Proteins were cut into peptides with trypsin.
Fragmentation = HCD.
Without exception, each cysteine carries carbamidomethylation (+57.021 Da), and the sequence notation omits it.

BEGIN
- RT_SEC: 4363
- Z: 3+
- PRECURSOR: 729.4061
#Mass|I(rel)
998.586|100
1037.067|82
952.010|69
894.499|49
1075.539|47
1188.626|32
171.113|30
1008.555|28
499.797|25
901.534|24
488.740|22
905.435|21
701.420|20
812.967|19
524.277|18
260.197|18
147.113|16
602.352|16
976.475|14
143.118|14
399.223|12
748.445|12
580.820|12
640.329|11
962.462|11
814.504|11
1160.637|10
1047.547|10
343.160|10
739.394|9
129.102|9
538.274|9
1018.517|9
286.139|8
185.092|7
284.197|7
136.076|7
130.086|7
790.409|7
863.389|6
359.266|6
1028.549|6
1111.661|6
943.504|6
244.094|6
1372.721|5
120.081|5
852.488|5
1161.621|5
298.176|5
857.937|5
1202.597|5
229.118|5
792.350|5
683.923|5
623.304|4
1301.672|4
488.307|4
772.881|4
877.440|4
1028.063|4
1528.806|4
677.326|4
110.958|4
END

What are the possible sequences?
  LGLDYEERVLPSIVNEVLK, probability 0.99

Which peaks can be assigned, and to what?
{"129.102": "y1-H2O", "130.086": "y1-NH3", "136.076": "Y immonium", "143.118": "a2", "147.113": "y1", "171.113": "b2", "185.092": "int. PS", "229.118": "int. LD", "244.094": "int. NE", "260.197": "y2", "284.197": "b3", "286.139": "int. GLD", "298.176": "int. LPS", "343.160": "int. VNE", "359.266": "y3", "399.223": "b4", "488.307": "y4", "488.740": "b8^2+", "499.797": "y9^2+", "538.274": "b9^2+", "602.352": "y5", "640.329": "int. PSIVNE", "683.923": "y12^2+", "701.420": "y6", "748.445": "y13^2+", "812.967": "y14^2+", "814.504": "y7", "894.499": "y15^2+", "901.534": "y8", "943.504": "y16-NH3^2+", "952.010": "y16^2+", "976.475": "b8", "998.586": "y9", "1008.555": "y17^2+", "1028.063": "y18-H2O^2+", "1028.549": "y18-NH3^2+", "1037.067": "y18^2+", "1047.547": "a9", "1075.539": "b9", "1111.661": "y10", "1160.637": "a10", "1188.626": "b10", "1372.721": "b12"}

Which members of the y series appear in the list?
y1, y2, y3, y4, y5, y6, y7, y8, y9, y10, y12, y13, y14, y15, y16, y17 and y18.

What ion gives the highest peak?
That peak, m/z 998.586, is y9: the last 9 residues (PSIVNEVLK), charge 1+.

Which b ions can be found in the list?
b2, b3, b4, b8, b9, b10 and b12.

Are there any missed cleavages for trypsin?
1: after R8.